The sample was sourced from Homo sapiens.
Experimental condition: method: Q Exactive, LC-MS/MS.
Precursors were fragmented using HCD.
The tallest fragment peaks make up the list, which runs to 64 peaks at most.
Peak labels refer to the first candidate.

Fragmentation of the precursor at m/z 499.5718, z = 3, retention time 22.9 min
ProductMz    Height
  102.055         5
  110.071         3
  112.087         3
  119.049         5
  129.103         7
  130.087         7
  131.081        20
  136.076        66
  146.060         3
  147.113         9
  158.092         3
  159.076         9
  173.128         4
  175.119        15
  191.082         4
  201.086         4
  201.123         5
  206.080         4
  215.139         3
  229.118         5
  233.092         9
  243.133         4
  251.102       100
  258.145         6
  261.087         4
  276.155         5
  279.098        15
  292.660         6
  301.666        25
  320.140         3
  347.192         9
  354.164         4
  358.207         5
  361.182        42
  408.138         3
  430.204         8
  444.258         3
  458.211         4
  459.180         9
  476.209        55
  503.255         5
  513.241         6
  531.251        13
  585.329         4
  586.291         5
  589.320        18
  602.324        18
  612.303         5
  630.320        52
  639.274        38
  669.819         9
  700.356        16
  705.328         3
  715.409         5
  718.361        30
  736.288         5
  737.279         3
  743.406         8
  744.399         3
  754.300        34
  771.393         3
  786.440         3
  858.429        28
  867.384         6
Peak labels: y1 +R at 175.12; y3 +GE at 361.18; y4 +N(deam) at 476.21; y5 +Y at 639.27; y5^2+ at 320.14; y6 +D at 754.30; y7 +I at 867.38; y10^2+ +RTV at 612.30; y11^2+ +D at 669.82; b2 +SA at 159.08; b4 +DR at 430.20; b5 +T at 531.25; b6 +V at 630.32; b7 +I at 743.41; b8 +D at 858.43; y1-NH3 at 158.09; y4-NH3 at 459.18; y6-H2O at 736.29; y6-NH3 at 737.28; b5-H2O at 513.24; a2 at 131.08; a5 at 503.26; a6 at 602.32; a7 at 715.41; int. TV-CO at 173.13; int. TV at 201.12; int. ID at 229.12; int. DY-CO at 251.10; int. DY at 279.10; Imm-E at 102.06; Imm-R-NH3 at 112.09; Imm-Y at 136.08
Best candidate: SADRTVIDYN(deam)GER - 0.99
PTMs: deamidation on N10; Chemical formula: C61H97N19O25; Monoisotopic mass: 1495.6903 Da; Precursor mass error: +2.2 ppm; Share of listed intensity explained: 73%; Bond coverage: 10 of 12; Protein's organism: Homo sapiens; Precursor neutral mass: 1495.694 Da; Order not fixed by the main ion series: S1-A2, G11-E12